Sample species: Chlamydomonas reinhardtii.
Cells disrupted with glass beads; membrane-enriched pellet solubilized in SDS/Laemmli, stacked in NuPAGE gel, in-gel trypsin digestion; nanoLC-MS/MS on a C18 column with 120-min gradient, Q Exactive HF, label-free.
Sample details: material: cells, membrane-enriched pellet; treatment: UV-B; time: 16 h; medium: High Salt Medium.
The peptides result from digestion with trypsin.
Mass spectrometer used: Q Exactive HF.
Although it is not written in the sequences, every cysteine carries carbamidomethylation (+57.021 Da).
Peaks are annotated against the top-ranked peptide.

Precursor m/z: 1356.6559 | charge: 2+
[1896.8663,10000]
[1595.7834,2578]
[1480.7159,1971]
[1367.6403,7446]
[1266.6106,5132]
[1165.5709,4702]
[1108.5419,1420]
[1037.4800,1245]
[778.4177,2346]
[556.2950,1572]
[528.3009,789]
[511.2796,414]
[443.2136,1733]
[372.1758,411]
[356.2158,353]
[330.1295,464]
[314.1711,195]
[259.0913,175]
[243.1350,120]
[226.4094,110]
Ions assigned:
  778.4177 y(6)
  1108.5419 y(10)
  1165.5709 y(11) +G
  1266.6106 y(12) +T
  1367.6403 y(13) +T
  1480.7159 y(14) +I
  1595.7834 y(15) +D
  1896.8663 y(18) +GED
  314.1711 b(3) +IAE
  443.2136 b(4) +E
  556.2950 b(5) +L
  528.3009 a(5)
  243.1350 int EL
  259.0913 int EE
  330.1295 int AEE
  356.2158 int ELI
  372.1758 int EEL
Top candidate: IAEELIFGEDDITTGASGDFQQVTR (probable, 90%)
Mods: none
Calculated monoisotopic mass: 2711.2926 Da
Error: +1.7 ppm
Backbone bonds with an ion: 11 of 24
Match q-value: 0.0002
Taxon: Chlamydomonas reinhardtii
Measured neutral mass: 2711.297 Da